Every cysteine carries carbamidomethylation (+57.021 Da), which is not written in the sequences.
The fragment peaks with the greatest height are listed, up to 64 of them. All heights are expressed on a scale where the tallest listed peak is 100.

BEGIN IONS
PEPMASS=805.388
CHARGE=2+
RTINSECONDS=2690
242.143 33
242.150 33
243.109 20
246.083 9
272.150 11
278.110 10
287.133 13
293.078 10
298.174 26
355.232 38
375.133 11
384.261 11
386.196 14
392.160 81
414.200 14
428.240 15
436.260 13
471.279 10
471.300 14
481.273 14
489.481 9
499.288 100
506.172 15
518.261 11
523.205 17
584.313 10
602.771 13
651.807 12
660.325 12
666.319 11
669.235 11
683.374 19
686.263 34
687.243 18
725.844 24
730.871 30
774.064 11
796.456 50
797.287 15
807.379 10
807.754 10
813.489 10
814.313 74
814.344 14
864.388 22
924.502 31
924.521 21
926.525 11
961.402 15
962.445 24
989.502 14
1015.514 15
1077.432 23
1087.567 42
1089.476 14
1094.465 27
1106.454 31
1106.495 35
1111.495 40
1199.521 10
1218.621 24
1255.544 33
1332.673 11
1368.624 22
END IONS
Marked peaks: 242.150 = b3 | 243.109 = int NQ | 298.174 = int PSL | 355.232 = b4 | 375.133 = y3-NH3 | 392.160 = y3 | 481.273 = b6-H2O | 499.288 = b6 | 506.172 = y4-NH3 | 523.205 = y4 | 669.235 = y5-NH3 | 683.374 = b8 | 686.263 = y5 | 796.456 = b9 | 797.287 = y6-NH3 | 814.313 = y6 | 924.521 = b10 | 1087.567 = b11 | 1094.465 = y9-NH3 | 1111.495 = y9 | 1218.621 = b12 | 1255.544 = y11 | 1332.673 = b13 | 1368.624 = y12
Match: AAVIGSPSLQYMNQM [0.99]
Monoisotopic mass: 1608.7640 Da; Share of listed intensity explained: 55%; Bonds covered: 9 of 14; Protein match: Multimodular transpeptidase-transglycosylase PbpX (pbpX, A0A0H3C6C5); Termini: one end was not made by the enzyme

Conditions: The sample comes from Caulobacter vibrioides NA1000. Caulobacter vibrioides strains with mutated or truncated PcoB (outer membrane copper transporter) and PcoA were compared by proteomics of periplasmic/outer membrane fractions. The study asks how the PcoB N-terminal domain affects PcoA and PcoB abundance and stability. The sample: strain: NA1000; medium: PYE. Enzyme used for proteolysis: trypsin. Source instrument: timsTOF Pro.